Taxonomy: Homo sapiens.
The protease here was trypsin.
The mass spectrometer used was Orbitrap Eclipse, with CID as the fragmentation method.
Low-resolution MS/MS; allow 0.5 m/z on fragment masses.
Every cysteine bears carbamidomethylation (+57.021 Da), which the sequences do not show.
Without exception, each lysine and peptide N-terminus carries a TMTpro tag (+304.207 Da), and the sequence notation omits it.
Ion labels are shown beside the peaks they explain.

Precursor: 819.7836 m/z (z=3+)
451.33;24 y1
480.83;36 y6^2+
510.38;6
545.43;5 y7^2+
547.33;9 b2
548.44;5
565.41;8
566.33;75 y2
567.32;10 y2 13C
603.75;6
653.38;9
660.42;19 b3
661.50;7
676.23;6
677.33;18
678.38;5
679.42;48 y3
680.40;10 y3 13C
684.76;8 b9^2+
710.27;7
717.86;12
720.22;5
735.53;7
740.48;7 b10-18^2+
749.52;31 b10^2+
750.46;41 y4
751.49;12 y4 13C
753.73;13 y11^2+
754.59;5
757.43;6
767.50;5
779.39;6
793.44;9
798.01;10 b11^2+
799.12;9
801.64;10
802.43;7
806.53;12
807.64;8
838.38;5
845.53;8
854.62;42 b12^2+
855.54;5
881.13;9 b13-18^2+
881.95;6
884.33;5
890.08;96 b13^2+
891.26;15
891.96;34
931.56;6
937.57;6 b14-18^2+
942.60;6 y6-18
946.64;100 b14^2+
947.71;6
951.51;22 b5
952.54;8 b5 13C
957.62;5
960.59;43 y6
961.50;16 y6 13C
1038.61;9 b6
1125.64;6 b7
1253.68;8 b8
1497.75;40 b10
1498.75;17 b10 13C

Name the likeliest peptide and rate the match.
1. LEIYQSSQDEPIALDK (99%)

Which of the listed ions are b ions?
b2, b3, b5, b6, b7, b8, b9, b10, b11, b12, b13 and b14.

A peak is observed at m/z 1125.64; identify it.
m/z 1125.64 represents b7, namely the first 7 residues (LEIYQSS), charge 1+.

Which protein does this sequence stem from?
Nucleolar protein 4-like (NOL4L, Q96MY1), residues 289 to 304.